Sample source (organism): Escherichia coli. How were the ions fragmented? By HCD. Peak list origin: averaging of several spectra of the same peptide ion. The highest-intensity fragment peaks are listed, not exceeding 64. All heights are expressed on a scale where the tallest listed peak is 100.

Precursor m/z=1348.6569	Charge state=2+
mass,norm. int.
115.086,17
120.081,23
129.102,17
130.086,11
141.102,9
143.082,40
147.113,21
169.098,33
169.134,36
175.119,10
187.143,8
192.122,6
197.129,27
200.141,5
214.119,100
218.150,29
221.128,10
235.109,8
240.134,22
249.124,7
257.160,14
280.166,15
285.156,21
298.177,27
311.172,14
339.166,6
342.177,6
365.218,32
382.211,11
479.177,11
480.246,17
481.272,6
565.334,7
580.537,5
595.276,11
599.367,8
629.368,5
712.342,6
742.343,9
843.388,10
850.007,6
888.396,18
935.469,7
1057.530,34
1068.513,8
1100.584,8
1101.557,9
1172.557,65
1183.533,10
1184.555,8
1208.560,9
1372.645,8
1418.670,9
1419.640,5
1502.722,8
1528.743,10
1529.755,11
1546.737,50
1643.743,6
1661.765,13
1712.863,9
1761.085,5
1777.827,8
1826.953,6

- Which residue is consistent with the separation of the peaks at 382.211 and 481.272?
  gap=99.061; residue=valine (V); residue mass=99.068

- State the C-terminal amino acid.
  K, that is, lysine.

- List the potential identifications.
  AAAAPVTGPLADDPIQETITFDDFAK with a sodium ion in place of a proton (+21.982 Da) (unlocalised) (99%)

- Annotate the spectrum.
  115.086 [a2], 120.081 [immonium F], 129.102 [y1-18], 130.086 [y1-17], 141.102 [AP-28 internal], 143.082 [b2], 147.113 [y1], 169.098 [AP internal], 169.134 [PV-28 internal], 197.129 [PV internal], 200.141 [y2-18], 214.119 [b3], 218.150 [y2], 221.128 [TF-28 internal], 240.134 [AAP internal], 249.124 [TF internal], 257.160 [a4], 280.166 [PVT-18 internal], 285.156 [b4], 298.177 [PVT internal], 311.172 [AAAP internal], 365.218 [y3], 382.211 [b5], 479.177 [TFDD internal], 480.246 [y4], 481.272 [b6], 565.334 [PVTGPL internal], 595.276 [y5], 742.343 [y6], 843.388 [y7], 1057.530 [y9], 1528.743 [y13-18], 1529.755 [y13-18 iso1], 1546.737 [y13], 1643.743 [y14-18], 1661.765 [y14]

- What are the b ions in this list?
  b2, b3, b4, b5 and b6.

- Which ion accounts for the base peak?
  Identity of m/z 214.119: b3 - the first 3 residues (AAA), charge 1+.

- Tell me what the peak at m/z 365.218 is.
  At m/z 365.218 the ion is y3, which denotes the last 3 residues (FAK), charge 1+.

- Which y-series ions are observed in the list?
  y1, y2, y3, y4, y5, y6, y7, y9, y13 and y14.